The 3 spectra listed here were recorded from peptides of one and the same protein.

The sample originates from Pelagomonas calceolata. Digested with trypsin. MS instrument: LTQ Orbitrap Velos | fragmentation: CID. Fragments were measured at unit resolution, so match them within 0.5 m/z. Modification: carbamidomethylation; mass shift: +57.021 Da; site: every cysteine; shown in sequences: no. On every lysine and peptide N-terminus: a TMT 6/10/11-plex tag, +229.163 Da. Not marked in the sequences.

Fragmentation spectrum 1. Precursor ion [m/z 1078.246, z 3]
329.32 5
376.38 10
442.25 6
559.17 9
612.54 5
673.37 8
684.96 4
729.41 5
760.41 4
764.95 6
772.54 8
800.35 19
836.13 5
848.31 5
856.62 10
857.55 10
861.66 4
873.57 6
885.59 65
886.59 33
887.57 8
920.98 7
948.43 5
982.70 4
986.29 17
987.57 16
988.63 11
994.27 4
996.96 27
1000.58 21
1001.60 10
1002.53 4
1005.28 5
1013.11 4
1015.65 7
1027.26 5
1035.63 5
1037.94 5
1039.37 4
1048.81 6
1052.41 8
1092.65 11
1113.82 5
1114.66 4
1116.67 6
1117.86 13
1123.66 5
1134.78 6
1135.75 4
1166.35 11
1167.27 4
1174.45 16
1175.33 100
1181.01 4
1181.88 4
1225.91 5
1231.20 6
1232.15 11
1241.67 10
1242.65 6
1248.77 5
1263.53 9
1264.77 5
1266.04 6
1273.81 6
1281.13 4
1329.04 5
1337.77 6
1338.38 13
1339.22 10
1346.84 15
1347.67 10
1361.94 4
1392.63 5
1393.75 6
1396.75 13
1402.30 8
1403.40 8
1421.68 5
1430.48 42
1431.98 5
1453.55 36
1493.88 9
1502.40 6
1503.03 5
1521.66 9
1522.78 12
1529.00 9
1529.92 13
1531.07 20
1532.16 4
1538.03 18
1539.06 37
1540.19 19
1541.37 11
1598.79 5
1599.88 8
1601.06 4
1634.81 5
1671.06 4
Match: VTENSLNFEEELKQIDICAVGPLR (confidence 0.99)
Explained peaks:
329.32: b1
442.25: y4
612.54: y6
673.37: b4
760.41: b5
772.54: y7
800.35: y12 2+
856.62: y13 2+
873.57: b6
885.59: y8
886.59: y8 isotope
920.98: y14 2+
987.57: b7
988.63: b7 isotope
996.96: b13 2+
1000.58: y9
1001.60: y9 isotope
1113.82: y10
1114.66: y10 isotope
1116.67: b8-H2O
1123.66: y17 2+
1134.78: b8
1135.75: b8 isotope
1174.45: b16 2+
1231.20: b17 2+
1241.67: y11
1242.65: y11 isotope
1263.53: b9
1346.84: b19 2+
1392.63: b10
1402.30: y22 2+
1521.66: b11
1529.92: b23 2+
1634.81: b12

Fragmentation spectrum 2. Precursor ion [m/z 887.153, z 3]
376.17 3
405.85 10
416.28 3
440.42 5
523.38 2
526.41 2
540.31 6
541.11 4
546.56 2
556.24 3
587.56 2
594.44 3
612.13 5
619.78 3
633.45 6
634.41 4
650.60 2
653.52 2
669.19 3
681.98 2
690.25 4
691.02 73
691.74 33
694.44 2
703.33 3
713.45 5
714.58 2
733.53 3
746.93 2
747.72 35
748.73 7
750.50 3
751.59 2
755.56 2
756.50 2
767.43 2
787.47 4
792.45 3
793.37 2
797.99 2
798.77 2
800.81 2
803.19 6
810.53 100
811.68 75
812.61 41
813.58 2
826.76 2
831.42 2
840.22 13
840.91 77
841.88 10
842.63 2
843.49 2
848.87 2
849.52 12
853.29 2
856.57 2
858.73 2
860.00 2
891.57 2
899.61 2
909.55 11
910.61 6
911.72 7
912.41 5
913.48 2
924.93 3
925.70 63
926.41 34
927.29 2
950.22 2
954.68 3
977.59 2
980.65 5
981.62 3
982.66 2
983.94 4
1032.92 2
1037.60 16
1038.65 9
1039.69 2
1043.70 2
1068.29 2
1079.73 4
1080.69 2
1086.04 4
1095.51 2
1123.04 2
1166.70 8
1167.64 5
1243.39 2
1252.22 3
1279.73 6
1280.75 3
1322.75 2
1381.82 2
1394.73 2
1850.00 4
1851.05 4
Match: KYESIWDIEGAVPPAEGALR (confidence 0.99)
Explained peaks:
405.85: y8 2+
416.28: y4
440.42: b3 2+
633.45: b6 2+
691.02: b7 2+
713.45: y7
714.58: y7 isotope
733.53: b2-NH3
747.72: b8 2+
750.50: b2
792.45: y8-H2O
793.37: y8-H2O isotope
810.53: y8
840.91: b10 2+
909.55: y9
910.61: y9 isotope
925.70: b12 2+
980.65: y10
981.62: y10 isotope
1037.60: y11
1038.65: y11 isotope
1079.73: b5
1080.69: b5 isotope
1166.70: y12
1167.64: y12 isotope
1243.39: b19 2+
1279.73: y13
1280.75: y13 isotope
1394.73: y14
1850.00: b12
1851.05: b12 isotope

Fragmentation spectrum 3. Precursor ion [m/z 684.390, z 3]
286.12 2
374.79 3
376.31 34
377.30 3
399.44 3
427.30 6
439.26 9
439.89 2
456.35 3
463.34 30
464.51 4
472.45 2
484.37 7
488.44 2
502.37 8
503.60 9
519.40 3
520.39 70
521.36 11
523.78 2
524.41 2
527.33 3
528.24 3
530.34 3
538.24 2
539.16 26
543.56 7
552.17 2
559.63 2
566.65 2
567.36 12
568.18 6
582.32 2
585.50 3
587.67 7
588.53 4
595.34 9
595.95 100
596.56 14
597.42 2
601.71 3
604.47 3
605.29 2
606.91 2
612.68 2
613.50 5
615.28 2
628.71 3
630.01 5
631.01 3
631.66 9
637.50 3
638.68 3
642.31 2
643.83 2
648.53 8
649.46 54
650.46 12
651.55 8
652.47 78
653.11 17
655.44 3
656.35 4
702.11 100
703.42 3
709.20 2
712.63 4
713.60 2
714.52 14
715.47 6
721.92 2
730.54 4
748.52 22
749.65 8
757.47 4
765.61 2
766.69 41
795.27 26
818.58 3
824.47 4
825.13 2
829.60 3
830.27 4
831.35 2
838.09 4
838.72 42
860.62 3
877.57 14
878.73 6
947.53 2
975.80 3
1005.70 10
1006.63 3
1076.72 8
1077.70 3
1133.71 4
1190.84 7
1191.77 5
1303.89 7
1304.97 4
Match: VSNALYQAGGLVEGSK (confidence 0.99)
Explained peaks:
376.31: y1
377.30: y1 isotope
439.26: b6 2+
463.34: y2
464.51: y2 isotope
488.44: y8 2+
503.60: b7 2+
520.39: y3
521.36: y3 isotope
530.34: b3
539.16: b8 2+
567.36: b9 2+
595.95: b10 2+
649.46: y4
650.46: y4 isotope
652.47: b11 2+
702.11: b12 2+
714.52: b5
715.47: b5 isotope
730.54: y5-H2O
748.52: y5
749.65: y5 isotope
766.69: b13 2+
795.27: b14 2+
818.58: y14 2+
838.72: b15 2+
877.57: b6
878.73: b6 isotope
1005.70: b7
1006.63: b7 isotope
1076.72: b8
1077.70: b8 isotope
1133.71: b9
1190.84: b10
1191.77: b10 isotope
1303.89: b11
1304.97: b11 isotope

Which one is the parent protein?
Uncharacterized protein (PECAL_1P13870, A0A8J2S4H0).

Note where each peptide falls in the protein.
VTENSLNFEEELKQIDICAVGPLR (231-254), VSNALYQAGGLVEGSK (255-270), KYESIWDIEGAVPPAEGALR (337-356).

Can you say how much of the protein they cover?
The peptides cover 60 of the 383 residues, i.e. 16%.